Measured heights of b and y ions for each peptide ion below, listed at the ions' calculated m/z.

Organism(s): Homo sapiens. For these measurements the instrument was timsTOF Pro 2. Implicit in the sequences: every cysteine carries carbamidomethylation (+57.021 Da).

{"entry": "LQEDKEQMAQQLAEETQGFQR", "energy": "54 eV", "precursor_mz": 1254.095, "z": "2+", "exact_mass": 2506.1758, "MZ": [486.219, 507.267, 614.314, 635.326, 736.374, 743.357, 865.416, 871.416, 994.459, 1002.456, 1065.496, 1073.493, 1178.580, 1306.639, 1329.610, 1442.694, 1505.734, 1513.732], "ab": [61, 68, 39, 65, 100, 61, 70, 61, 72, 17, 45, 14, 40, 22, 20, 52, 13, 17], "ion": ["b4", "y4", "b5", "y5", "y6", "b6", "y7", "b7", "y8", "b8", "y9", "b9", "y10", "y11", "b11", "b12", "y13", "b13"]}

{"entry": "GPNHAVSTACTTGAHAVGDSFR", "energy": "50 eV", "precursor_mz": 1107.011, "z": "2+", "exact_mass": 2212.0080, "MZ": [409.219, 477.220, 581.268, 663.321, 680.336, 835.406, 1378.617], "ab": [50, 100, 67, 6, 34, 58, 32], "ion": ["y3", "b5", "y5", "b7", "y6", "b9", "y13"]}

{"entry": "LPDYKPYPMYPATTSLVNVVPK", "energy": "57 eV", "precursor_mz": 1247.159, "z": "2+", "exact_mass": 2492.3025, "MZ": [326.171, 343.234, 442.302, 489.234, 556.345, 617.329, 655.414, 877.445, 974.498, 1105.539, 1616.872], "ab": [54, 44, 52, 90, 100, 66, 66, 54, 60, 51, 7], "ion": ["b3", "y3", "y4", "b4", "y5", "b5", "y6", "b7", "b8", "b9", "y15"]}

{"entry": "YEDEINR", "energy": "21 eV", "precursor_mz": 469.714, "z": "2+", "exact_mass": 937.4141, "MZ": [289.162, 293.113, 402.246, 408.140, 531.289, 537.183, 646.315, 650.267, 764.310, 775.358], "ab": [14, 13, 13, 12, 30, 14, 100, 9, 3, 47], "ion": ["y2", "b2", "y3", "b3", "y4", "b4", "y5", "b5", "b6", "y6"]}

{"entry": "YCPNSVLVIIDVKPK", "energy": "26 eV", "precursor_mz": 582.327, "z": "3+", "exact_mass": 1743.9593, "MZ": [244.166, 324.101, 372.261, 406.766, 456.300, 471.329, 512.842, 562.376, 586.356, 622.229, 699.440, 711.440, 721.297, 791.455, 812.524, 834.381, 911.592, 933.450, 1024.677, 1046.534, 1210.777], "ab": [26, 20, 15, 27, 24, 27, 26, 22, 23, 15, 65, 100, 14, 21, 22, 11, 25, 20, 24, 11, 7], "ion": ["y2", "b2", "y3", "y7++", "y8++", "y4", "y9++", "y10++", "y5", "b5", "y6", "y13++", "b6", "y14++", "y7", "b7", "y8", "b8", "y9", "b9", "y11"]}

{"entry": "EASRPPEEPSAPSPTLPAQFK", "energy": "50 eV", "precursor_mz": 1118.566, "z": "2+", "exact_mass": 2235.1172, "MZ": [294.181, 422.240, 444.220, 590.330, 767.368, 896.411, 1085.599], "ab": [64, 81, 100, 44, 61, 83, 6], "ion": ["y2", "y3", "b4", "y5", "b7", "b8", "y10"]}

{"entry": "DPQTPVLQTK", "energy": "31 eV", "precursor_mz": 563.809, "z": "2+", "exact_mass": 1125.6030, "MZ": [341.146, 442.193, 489.303, 588.372, 638.314, 685.424, 751.398, 786.472, 879.457, 914.531, 1011.583], "ab": [22, 28, 24, 29, 17, 100, 24, 45, 16, 38, 24], "ion": ["b3", "b4", "y4", "y5", "b6", "y6", "b7", "y7", "b8", "y8", "y9"]}